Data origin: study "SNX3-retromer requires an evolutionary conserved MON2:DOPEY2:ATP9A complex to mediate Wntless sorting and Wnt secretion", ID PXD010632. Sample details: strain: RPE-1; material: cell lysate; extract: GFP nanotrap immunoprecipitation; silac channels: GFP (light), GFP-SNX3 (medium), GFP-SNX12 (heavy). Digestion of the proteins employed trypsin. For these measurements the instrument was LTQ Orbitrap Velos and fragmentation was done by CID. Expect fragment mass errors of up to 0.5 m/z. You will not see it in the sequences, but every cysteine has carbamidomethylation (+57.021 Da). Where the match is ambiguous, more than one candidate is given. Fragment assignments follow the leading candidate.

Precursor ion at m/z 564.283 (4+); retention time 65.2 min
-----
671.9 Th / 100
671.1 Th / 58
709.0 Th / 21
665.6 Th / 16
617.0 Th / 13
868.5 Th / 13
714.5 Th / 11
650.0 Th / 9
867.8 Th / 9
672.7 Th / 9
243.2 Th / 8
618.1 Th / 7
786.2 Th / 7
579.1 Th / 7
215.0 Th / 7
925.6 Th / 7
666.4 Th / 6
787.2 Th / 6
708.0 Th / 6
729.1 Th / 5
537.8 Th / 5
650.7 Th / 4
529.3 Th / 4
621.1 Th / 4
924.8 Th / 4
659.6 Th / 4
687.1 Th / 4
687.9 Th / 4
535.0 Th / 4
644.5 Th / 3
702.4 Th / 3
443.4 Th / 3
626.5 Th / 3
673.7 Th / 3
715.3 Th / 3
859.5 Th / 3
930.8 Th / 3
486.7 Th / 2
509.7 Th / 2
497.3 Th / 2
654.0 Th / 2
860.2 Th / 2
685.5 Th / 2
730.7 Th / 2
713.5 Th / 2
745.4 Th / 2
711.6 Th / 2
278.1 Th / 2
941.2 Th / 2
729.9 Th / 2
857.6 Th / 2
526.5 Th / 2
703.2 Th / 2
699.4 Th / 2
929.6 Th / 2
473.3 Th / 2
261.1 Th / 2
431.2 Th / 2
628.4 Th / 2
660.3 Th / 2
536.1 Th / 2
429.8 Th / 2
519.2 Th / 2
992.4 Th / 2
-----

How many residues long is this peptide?
18 residues.

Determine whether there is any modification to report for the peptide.
Yep: oxidation on M13, a SILAC label on K16 and a SILAC label on K18.

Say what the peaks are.
867.8 = y14 2+ | 714.5 = y17 3+ +EYN | 243.2 = b2 +LE | 215.0 = a2 | 617.0 = y15 3+ or y10 2+

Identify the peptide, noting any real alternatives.
LEYNYNSHNVYIM[Oxidation]ADK[Label:2H(4)]QK[Label:2H(4)]
Reliability: firm

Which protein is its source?
Green fluorescent protein (GFP, P42212, Aequorea victoria), residues 141 to 158.

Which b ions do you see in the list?
b2.

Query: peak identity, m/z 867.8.
Ion y14 2+ is the peak at m/z 867.8: the last 14 residues (YNSHNVYIMADKQK), charge 2+.